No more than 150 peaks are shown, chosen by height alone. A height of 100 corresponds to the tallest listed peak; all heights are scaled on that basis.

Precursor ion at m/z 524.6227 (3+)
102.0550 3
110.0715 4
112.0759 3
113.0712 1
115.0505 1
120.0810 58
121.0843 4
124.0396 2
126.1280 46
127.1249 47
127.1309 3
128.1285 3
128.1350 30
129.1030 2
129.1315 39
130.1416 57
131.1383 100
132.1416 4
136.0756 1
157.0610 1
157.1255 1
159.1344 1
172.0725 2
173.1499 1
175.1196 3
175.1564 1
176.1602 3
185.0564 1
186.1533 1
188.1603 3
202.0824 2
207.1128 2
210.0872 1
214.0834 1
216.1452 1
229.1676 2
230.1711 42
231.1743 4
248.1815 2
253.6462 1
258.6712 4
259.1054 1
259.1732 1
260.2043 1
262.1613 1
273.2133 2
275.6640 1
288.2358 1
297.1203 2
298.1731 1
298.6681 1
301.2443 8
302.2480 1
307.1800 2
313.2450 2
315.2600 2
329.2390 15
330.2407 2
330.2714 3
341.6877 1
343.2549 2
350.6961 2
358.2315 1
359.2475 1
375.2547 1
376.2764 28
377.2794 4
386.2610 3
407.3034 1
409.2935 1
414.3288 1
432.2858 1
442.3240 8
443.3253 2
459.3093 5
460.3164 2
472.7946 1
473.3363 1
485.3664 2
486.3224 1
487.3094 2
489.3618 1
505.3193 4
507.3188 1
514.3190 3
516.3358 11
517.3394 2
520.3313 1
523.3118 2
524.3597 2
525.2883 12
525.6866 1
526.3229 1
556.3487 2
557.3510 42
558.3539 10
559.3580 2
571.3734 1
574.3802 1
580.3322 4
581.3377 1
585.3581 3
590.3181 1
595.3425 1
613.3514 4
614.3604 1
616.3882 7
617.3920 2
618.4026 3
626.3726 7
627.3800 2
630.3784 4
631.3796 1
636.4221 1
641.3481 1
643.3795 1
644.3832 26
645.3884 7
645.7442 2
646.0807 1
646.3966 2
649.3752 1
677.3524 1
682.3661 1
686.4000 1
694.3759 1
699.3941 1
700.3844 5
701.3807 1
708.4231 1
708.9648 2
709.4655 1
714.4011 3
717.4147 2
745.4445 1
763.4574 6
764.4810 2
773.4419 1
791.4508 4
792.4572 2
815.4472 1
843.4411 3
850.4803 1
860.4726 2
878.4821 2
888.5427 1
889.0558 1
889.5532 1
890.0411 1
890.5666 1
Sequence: [TMT6plex]-VLDSFSNGM[Oxidation]K[TMT6plex]
Chance of being right: 99%
Other possibilities: none
PTMs: a TMT 6/10/11-plex tag on the N-terminus, oxidation on M9 and a TMT 6/10/11-plex tag on K10
Cleavages seen: 9 of 9
Source protein: Hemoglobin subunit beta (HBB, P02070)
Organism: Bos taurus
Observed mass: 1570.846 Da
Residues the ladder does not order: none
Marked peaks: 131.1383: reporter ion, 120.0810: Imm-F, 130.1416: reporter ion, 127.1249: reporter ion, 126.1280: reporter ion, 230.1711: tag ion, 557.3510: b3, 129.1315: reporter ion, 128.1350: reporter ion, 376.2764: y1, 644.3832: b4, 329.2390: b1, 516.3358: y3-CH4SO, 558.3539: b3 M+1, 442.3240: b2, 301.2443: a1, 645.3884: b4 M+1, 626.3726: b4-H2O, 616.3882: a4, 763.4574: a5, 132.1416: reporter ion M+1, 791.4508: b5, 121.0843: Imm-F M+1, 377.2794: y1 M+1, 231.1743: tag ion M+1, 580.3322: y3, 630.3784: y4-CH4SO, 127.1309: reporter ion, 128.1285: reporter ion, 860.4726: b6-H2O, 517.3394: y3-CH4SO M+1, 617.3920: a4 M+1, 717.4147: y5-CH4SO, 172.0725: internal NG, 792.4572: b5 M+1, 878.4821: b6, 202.0824: internal SN, 559.3580: b3 M+2, 330.2407: b1 M+1, 646.3966: b4 M+2, 443.3253: b2 M+1, 627.3800: b4-H2O M+1, 773.4419: b5-H2O, 259.1054: internal SNG, 302.2480: a1 M+1, 253.6462: y2-NH3^2+, 414.3288: a2, 694.3759: y4, 631.3796: y4-CH4SO M+1, 581.3377: y3 M+1, 359.2475: y1-NH3, 262.1613: y2^2+, 677.3524: y4-NH3

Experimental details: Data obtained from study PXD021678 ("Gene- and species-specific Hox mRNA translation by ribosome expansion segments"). This sample is of Mus musculus origin. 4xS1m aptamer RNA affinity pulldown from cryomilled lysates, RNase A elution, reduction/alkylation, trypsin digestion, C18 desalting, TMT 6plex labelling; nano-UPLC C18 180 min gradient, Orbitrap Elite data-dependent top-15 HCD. Conditions of this sample: strain: C3H/10T1/2; material: cell lysate; extract: 4xS1m aptamer RNA pulldown, RNase A eluate. The protease used was trypsin. Precursors were fragmented using HCD; instrument: LTQ Orbitrap Elite.